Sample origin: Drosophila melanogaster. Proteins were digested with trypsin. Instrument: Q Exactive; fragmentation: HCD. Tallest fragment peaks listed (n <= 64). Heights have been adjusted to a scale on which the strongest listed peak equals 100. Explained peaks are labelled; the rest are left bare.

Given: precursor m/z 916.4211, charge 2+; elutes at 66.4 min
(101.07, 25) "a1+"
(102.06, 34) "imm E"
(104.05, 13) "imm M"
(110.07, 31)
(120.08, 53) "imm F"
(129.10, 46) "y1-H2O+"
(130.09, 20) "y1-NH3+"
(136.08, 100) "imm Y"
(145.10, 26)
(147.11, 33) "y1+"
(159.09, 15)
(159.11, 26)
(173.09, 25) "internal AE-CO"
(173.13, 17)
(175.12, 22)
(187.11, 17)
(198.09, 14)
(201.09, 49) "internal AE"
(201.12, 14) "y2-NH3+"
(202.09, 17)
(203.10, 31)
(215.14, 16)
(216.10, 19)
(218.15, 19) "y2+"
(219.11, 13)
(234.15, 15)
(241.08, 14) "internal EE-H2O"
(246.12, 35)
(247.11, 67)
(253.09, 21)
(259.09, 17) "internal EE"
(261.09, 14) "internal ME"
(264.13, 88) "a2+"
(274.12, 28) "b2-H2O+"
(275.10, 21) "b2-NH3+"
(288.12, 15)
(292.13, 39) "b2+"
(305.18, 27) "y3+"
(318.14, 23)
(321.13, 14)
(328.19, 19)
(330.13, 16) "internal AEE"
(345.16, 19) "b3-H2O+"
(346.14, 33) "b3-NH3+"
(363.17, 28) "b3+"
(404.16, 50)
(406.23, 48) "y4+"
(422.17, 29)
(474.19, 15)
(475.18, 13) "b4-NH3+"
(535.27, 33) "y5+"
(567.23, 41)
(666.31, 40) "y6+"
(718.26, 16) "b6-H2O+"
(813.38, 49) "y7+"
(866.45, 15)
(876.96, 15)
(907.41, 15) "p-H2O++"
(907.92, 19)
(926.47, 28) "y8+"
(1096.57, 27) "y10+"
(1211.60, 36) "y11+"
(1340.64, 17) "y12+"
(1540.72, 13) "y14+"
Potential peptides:
#1 QYAEEN[+0.9840]GLLFMETSAK (confidence 0.99)
Elemental formula: C80H122N18O29S; Calculated mass: 1830.8346 Da; Mass error: -3.8 ppm; Matched intensity: 63%; Backbone bonds with an ion: 13 of 15; Observed mass: 1830.828 Da; Order taken from the database: Q1-Y2, G7-L8